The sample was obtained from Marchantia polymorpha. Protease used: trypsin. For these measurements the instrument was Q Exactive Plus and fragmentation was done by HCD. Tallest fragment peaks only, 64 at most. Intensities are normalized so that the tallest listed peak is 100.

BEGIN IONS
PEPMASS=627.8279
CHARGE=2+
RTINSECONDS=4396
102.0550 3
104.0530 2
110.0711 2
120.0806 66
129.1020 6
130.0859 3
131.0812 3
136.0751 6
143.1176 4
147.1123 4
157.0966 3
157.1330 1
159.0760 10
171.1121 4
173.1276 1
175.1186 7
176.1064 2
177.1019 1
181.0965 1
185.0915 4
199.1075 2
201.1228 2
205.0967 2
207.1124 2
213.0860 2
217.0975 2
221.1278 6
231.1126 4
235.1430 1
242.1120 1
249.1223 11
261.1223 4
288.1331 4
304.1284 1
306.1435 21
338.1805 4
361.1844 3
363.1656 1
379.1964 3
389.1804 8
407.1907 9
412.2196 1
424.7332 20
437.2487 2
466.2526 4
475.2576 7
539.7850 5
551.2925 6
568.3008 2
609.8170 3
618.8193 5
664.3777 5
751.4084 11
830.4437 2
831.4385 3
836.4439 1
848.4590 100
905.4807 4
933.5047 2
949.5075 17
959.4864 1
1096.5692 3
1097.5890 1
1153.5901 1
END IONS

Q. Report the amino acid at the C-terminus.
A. Arginine (R)

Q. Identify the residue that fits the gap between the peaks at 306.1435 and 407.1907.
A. The residue matching the gap of 101.0472 is threonine (T), residue mass 101.0477.

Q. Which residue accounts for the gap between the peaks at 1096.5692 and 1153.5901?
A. Spacing 57.0209 -> glycine (G), residue mass 57.0215.

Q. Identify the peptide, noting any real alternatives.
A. TGFTPSLNVYR (99%)

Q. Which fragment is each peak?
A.
- y7, 848.4590
- imm. F, 120.0806
- b3, 306.1435
- y7++, 424.7332
- y8, 949.5075
- int(FT), 249.1223
- y6, 751.4084
- b2, 159.0760
- b4, 407.1907
- b4-H2O, 389.1804
- y1, 175.1186
- y8++, 475.2576
- int(FT-CO), 221.1278
- y4, 551.2925
- imm. Y, 136.0751
- y9-H2O++, 539.7850
- precursor-H2O++, 618.8193
- y5, 664.3777
- b3-H2O, 288.1331
- y8-H2O++, 466.2526
- int(TP-CO), 171.1121
- int(FT-H2O), 231.1126
- y2, 338.1805
- int(PS), 185.0915
- y9, 1096.5692
- int(PS-CO), 157.0966
- y7-NH3, 831.4385
- a4, 379.1964
- a2, 131.0812
- int(GF), 205.0967
- int(TP), 199.1075
- y7-H2O, 830.4437
- y3, 437.2487
- y10-H2O++, 568.3008
- int(SL), 201.1228
- int(GF-CO), 177.1019
- int(TP-H2O), 181.0965
- y10, 1153.5901
- int(PSLN), 412.2196
- int(SL-CO), 173.1276

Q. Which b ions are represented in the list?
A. b2, b3 and b4.